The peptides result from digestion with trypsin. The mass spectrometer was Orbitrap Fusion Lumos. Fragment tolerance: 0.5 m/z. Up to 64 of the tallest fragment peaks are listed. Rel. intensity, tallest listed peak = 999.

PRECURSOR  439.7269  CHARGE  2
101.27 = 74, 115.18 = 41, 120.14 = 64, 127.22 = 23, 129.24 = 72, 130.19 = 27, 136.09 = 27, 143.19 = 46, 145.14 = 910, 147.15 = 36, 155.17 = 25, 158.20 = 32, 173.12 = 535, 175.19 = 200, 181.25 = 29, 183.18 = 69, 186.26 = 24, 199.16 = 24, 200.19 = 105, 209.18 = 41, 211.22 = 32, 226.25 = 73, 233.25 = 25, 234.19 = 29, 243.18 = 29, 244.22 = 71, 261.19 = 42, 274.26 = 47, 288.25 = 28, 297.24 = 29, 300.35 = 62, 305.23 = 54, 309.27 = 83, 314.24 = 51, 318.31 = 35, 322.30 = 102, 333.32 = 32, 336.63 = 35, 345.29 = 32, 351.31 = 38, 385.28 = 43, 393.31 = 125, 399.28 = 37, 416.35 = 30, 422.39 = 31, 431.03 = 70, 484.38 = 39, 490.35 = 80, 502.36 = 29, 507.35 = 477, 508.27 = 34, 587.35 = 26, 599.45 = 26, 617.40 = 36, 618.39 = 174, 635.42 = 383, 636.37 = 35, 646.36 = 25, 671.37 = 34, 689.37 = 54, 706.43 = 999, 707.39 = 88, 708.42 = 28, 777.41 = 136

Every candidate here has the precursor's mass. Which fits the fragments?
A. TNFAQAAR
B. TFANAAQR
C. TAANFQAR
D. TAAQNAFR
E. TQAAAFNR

D, i.e. TAAQNAFR. Matched b and y ions per candidate: 2 for A, 2 for B, 8 for C, 10 for D and 3 for E.

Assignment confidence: 99%
Peaks accounted for:
175.19  y1
322.30  y2
393.31  y3
507.35  y4
635.42  y5
706.43  y6
777.41  y7
173.12  b2
244.22  b3
158.20  y1-NH3
305.23  y2-NH3
490.35  y4-NH3
617.40  y5-H2O
618.39  y5-NH3
689.37  y6-NH3
155.17  b2-H2O
226.25  b3-H2O
145.14  a2
120.14  imm(F)
508.27  y4 iso1
636.37  y5 iso1
707.39  y6 iso1